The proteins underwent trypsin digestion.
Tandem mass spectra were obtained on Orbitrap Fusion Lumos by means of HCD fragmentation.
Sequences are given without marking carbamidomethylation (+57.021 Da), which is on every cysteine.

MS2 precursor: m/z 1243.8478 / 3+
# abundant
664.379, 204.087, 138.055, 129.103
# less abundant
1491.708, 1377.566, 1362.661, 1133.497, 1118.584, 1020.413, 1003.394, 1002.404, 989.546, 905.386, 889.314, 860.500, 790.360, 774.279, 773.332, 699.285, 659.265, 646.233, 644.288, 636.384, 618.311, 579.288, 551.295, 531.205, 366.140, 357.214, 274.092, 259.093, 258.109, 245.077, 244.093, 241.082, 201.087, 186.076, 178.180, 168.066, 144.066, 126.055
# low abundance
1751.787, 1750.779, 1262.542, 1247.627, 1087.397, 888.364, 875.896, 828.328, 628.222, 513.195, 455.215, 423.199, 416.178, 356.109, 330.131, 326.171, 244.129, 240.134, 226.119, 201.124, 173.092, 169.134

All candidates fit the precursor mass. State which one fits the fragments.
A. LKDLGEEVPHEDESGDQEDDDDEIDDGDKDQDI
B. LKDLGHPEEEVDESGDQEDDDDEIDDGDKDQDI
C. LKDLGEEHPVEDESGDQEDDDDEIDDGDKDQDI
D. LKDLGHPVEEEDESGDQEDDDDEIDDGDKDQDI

D
Matched ions (b and y): 14 for A, 14 for B, 14 for C and 17 for D.

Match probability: 98%
Peaks accounted for: [(326.171, "int. PVE"), (357.214, "b3"), (416.178, "int. DGDK"), (423.199, "int. DLGH"), (455.215, "int. PVEE"), (618.311, "y5"), (636.384, "a6"), (664.379, "b6"), (699.285, "int. PVEEED"), (773.332, "y7-NH3"), (790.360, "y7"), (860.500, "b8"), (875.896, "b16++"), (888.364, "y8-NH3"), (905.386, "y8"), (989.546, "b9"), (1002.404, "y9-H2O"), (1003.394, "y9-NH3"), (1020.413, "y9"), (1118.584, "b10"), (1133.497, "y10"), (1247.627, "b11"), (1262.542, "y11"), (1362.661, "b12"), (1377.566, "y12"), (1491.708, "b13"), (1750.779, "b16"), (1751.787, "b16 isotope")]